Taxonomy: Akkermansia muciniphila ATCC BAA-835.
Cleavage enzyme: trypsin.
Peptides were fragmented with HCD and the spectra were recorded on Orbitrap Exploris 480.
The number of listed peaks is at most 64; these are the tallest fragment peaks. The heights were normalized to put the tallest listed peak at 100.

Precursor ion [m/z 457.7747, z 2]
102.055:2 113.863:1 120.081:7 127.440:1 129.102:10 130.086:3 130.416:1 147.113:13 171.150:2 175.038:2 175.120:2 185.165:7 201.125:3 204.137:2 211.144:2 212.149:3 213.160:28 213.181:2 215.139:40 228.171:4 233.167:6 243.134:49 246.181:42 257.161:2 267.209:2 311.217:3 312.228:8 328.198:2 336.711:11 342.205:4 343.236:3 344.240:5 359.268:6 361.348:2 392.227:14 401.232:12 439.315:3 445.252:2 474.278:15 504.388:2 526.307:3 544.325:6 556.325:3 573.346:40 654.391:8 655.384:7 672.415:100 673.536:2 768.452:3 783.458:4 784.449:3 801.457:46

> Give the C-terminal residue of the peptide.
It is lysine (K).

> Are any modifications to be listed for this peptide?
No modifications to list.

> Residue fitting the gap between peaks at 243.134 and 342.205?
A difference of 99.071 is observed; it matches valine (V), residue mass 99.068.

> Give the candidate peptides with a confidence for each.
IEVVNRGK
Estimated probability: 99%
Competing matches: n/a

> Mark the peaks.
102.06 [immonium E]; 129.10 [y1-H2O]; 130.09 [y1-NH3]; 147.11 [y1]; 204.14 [y2]; 215.14 [a2]; 243.13 [b2]; 328.20 [y6-NH3²⁺]; 336.71 [y6²⁺]; 342.21 [b3]; 392.23 [y7-H2O²⁺]; 401.23 [y7²⁺]; 474.28 [y4]; 556.33 [y5-NH3]; 573.35 [y5]; 655.38 [y6-NH3]; 672.42 [y6]; 801.46 [y7]